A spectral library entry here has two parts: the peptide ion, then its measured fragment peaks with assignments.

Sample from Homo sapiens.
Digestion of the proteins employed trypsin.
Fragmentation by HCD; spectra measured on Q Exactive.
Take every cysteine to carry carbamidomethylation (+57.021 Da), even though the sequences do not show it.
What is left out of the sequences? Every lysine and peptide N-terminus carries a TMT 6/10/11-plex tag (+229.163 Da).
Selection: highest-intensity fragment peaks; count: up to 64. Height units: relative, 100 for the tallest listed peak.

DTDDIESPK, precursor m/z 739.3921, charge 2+
122.856   2%
136.075   3%
157.097   3%
157.249   3%
163.739   3%
166.086   3%
167.874   2%
168.487   2%
169.008   3%
173.149   8%
175.156   2%
186.153   3%
190.951   3%
197.260   3%
213.090   3%
215.675   3%
228.585   3%
230.170   85% "intact tag"
248.180   7%
269.407   3%
273.212   7%
274.013   4%
284.917   3%
336.941   3%
345.177   4%
345.197   27% "b1"
376.254   4%
376.275   27% "y1"
379.877   3%
393.235   9% "y5-NH3²⁺"
473.329   60% "y2"
521.291   5%
533.366   5%
560.362   33% "y3"
561.274   28% "b3"
586.339   15%
630.829   5%
676.298   100% "b4"
689.400   16% "y4"
696.432   30%
715.384   17%
722.409   17%
724.376   4%
730.380   6% "precursor-H2O²⁺"
732.211   4%
749.890   5%
755.724   4%
761.800   4%
789.381   19% "b5"
802.488   26% "y5"
828.463   13%
833.880   5%
841.593   5%
869.252   4%
874.894   5%
890.429   5% "a6"
917.516   15% "y6"
918.424   36% "b6"
1005.460   16% "b7"
1173.709   4%
1304.650   6%
1320.650   21%
1322.673   10%
1323.658   8%
How sure: high, 99%

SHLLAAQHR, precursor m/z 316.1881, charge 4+
120.081   25%
156.077   4%
156.593   10% "y2²⁺"
157.108   4% "y1-H2O"
157.133   5% "internal-LA-CO"
158.092   14% "y1-NH3"
170.121   4%
173.150   4%
175.119   76% "y1"
176.159   6%
177.102   11%
185.129   5% "internal-LA"
186.153   5%
188.159   5%
198.632   5%
199.181   9% "internal-LL-CO"
204.631   17%
211.617   4%
211.639   15%
213.637   61%
221.103   13%
224.064   5%
225.042   5%
226.043   11%
227.175   4% "internal-LL"
227.634   12% "b2²⁺"
230.170   100% "intact tag"
240.080   4%
247.197   6%
248.181   34%
249.098   19%
253.972   4%
254.980   5%
257.247   12%
270.178   4%
282.976   4%
284.176   21% "b3²⁺"
288.203   21%
293.184   16%
295.152   6% "y2-NH3"
299.062   54%
299.191   11%
300.932   4%
301.244   6%
312.178   35% "y2"
325.225   5%
329.239   11%
331.218   4%
367.230   10% "b5-H2O²⁺"
376.238   5% "b5²⁺"
376.276   6%
383.698   4%
408.255   4%
423.210   27% "y3-NH3"
426.266   26% "a2"
436.251   11% "b2-H2O"
440.236   14% "y3"
450.263   4%
454.261   100% "b2"
494.246   14% "y4-NH3"
511.274   23% "y4"
565.284   11% "y5-NH3"
567.346   29% "b3"
582.312   26% "y5"
How sure: high, 99%

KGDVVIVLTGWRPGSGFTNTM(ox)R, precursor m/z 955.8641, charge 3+
159.092   2% "W immonium"
175.119   9% "y1"
188.151   2%
230.170   9% "intact tag"
232.141   5%
258.156   2% "y2-CH4SO"
380.242   12% "b3²⁺"
429.776   5% "b4²⁺"
465.314   4%
478.809   3%
479.310   16% "b5²⁺"
510.249   2%
521.855   2%
535.354   3%
535.853   23% "b6²⁺"
559.436   2% "a1"
579.787   2%
584.886   2%
585.387   19% "b7²⁺"
587.429   5% "b1"
602.351   2%
641.929   7% "b8²⁺"
683.449   2% "b9-H2O²⁺"
692.452   2% "b9²⁺"
711.958   2% "b10-H2O²⁺"
758.468   2%
759.477   11% "b3"
858.546   2% "b4"
878.056   2%
882.157   2%
892.054   6% "b12²⁺"
919.855   7%
928.528   3%
934.201   5%
934.532   100% "precursor-CH4SO³⁺"
957.613   5% "b5"
981.047   2%
1002.474   2%
1019.491   16% "y10-CH4SO"
1022.061   10%
1070.697   5% "b6"
1083.489   2% "y10"
1100.656   4%
1108.087   5%
1158.562   2%
1165.172   2% "b18²⁺"
1169.765   5% "b7"
1186.696   4%
1208.194   2%
1222.199   3% "b19²⁺"
1250.718   2%
1258.723   4%
1272.727   2% "b20²⁺"
1282.851   2% "b8"
1286.716   3%
1300.221   2%
1313.722   5%
1322.232   7%
1322.733   23%
1344.773   2%
1345.253   3%
1401.668   3%
1502.717   4%
1615.799   4%
How sure: high, 99%

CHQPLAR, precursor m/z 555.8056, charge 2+
155.126   6%
156.123   4%
158.092   16% "y1-NH3"
173.149   5%
175.119   88% "y1"
176.160   6%
188.159   5%
211.144   15% "internal-PL"
229.130   7% "y2-NH3"
230.170   55% "intact tag"
246.156   4% "y2"
248.180   7%
250.136   6%
255.145   5%
266.124   30% "internal-HQ"
272.647   25%
282.181   7% "internal-PLA"
296.668   13%
314.165   7%
328.162   100%
342.213   5% "y3-NH3"
354.178   7%
362.206   32% "a1"
376.689   13% "b4²⁺"
390.175   4%
390.201   56% "b1"
407.226   4%
416.231   6%
419.234   18%
426.158   6%
433.230   5% "b5²⁺"
439.266   28% "y4-NH3"
453.192   4%
456.292   51% "y4"
477.739   4%
497.191   6%
499.264   25% "a2"
501.200   7%
523.290   5%
527.259   66% "b2"
531.288   4%
533.277   5%
544.286   20%
547.294   7% "precursor-NH3²⁺"
575.857   4%
584.350   15% "y5"
627.323   19% "a3"
655.318   83% "b3"
692.440   4%
721.411   45% "y6"
752.003   4%
817.546   6%
843.748   4%
847.774   4%
865.456   8% "b5"
881.443   24%
886.820   5%
936.493   5% "b6"
938.465   6%
939.455   8%
952.477   38%
953.475   58%
954.477   60%
956.486   66%
How sure: high, 98%